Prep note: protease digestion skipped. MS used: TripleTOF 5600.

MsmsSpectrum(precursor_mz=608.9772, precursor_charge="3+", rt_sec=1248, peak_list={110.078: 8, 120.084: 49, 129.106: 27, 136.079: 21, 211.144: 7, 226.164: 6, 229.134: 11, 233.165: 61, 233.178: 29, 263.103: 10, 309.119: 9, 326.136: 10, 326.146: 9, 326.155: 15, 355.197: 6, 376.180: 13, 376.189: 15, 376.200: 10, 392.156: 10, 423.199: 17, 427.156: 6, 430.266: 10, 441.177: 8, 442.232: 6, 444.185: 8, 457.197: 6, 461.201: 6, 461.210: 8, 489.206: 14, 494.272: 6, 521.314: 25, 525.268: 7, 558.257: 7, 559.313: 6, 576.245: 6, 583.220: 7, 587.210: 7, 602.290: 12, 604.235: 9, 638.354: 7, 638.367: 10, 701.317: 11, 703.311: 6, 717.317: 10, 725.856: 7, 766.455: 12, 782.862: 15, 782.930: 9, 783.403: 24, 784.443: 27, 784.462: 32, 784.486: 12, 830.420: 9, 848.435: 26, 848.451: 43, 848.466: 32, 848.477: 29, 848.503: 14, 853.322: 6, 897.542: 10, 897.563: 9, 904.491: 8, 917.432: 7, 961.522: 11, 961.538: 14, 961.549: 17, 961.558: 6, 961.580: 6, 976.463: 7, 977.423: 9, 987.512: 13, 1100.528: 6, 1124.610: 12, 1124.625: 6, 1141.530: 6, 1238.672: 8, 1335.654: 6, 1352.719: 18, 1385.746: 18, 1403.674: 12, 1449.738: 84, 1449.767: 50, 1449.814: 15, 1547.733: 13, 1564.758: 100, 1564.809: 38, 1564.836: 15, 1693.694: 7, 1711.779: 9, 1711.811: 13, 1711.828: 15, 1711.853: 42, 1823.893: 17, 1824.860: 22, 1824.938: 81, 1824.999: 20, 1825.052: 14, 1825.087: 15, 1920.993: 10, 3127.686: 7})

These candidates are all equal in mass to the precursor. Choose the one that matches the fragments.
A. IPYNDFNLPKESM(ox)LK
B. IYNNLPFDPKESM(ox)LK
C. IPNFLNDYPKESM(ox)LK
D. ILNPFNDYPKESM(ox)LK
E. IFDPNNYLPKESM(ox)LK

Answer: E
b and y ions with a match: 6 for A, 4 for B, 5 for C, 4 for D and 10 for E.

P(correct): 99%
Peak annotations: 233.165 = a2 | 326.146 = int PNN | 355.197 = int PKE | 376.189 = b3 | 376.200 = y6(2+) | 392.156 = int NNY | 430.266 = y4-CH4SO | 489.206 = int PNNY | 494.272 = y4 | 602.290 = int PNNYL | 701.317 = b6 | 848.451 = y7 | 897.542 = y8-CH4SO | 961.538 = y8 | 1124.610 = y9 | 1335.654 = y11-NH3 | 1385.746 = y12-CH4SO | 1449.738 = y12 | 1547.733 = b13-H2O | 1564.758 = y13 | 1711.828 = y14